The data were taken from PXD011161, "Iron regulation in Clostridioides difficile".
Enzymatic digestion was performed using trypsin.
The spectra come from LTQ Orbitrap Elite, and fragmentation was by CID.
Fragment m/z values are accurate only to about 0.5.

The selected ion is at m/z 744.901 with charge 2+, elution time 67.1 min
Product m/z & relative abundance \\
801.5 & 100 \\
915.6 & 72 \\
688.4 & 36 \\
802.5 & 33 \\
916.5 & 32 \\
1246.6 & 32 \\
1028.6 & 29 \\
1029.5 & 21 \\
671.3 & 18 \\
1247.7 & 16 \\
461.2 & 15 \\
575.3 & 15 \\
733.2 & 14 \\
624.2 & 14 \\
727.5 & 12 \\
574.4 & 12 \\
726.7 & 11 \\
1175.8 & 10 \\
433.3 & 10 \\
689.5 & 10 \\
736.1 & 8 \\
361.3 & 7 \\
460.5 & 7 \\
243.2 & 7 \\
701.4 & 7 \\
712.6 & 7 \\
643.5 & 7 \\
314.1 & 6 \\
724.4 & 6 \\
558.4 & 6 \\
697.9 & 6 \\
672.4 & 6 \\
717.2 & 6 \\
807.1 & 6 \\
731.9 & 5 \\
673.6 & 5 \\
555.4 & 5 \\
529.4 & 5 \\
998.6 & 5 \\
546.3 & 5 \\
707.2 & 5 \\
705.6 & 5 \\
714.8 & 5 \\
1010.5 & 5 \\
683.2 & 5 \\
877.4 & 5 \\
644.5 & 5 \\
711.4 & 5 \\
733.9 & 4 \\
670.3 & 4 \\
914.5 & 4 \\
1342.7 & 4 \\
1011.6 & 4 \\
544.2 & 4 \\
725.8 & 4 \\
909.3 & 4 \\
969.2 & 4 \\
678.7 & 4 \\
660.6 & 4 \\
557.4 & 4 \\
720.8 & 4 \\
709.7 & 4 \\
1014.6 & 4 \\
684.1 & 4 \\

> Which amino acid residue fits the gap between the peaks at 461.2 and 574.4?
The interval measures 113.2 and matches leucine or isoleucine (L/I), residue mass 113.1.

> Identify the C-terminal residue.
Lysine, written K.

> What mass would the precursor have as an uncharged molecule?
The expression (m/z − 1.00728) × 2 evaluates to 1487.787 Da.

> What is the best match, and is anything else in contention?
1) IEAFLNPEDVTLK (prob. 99%)

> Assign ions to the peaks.
361.3 [y3], 460.5 [y4], 575.3 [y5], 801.5 [y7], 915.6 [y8], 1028.6 [y9], 1175.8 [y10], 1246.6 [y11], 624.2 [y11++], 314.1 [b3], 461.2 [b4], 574.4 [b5], 688.4 [b6], 914.5 [b8], 1029.5 [b9], 1342.7 [b12], 558.4 [y5-NH3], 670.3 [b6-H2O], 671.3 [b6-NH3], 433.3 [a4], 736.1 [parent-H2O++], 672.4 [b6-NH3 M+1], 689.5 [b6 M+1], 802.5 [y7 M+1], 916.5 [y8 M+1], 1247.7 [y11 M+1]

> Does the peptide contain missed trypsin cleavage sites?
No missed sites.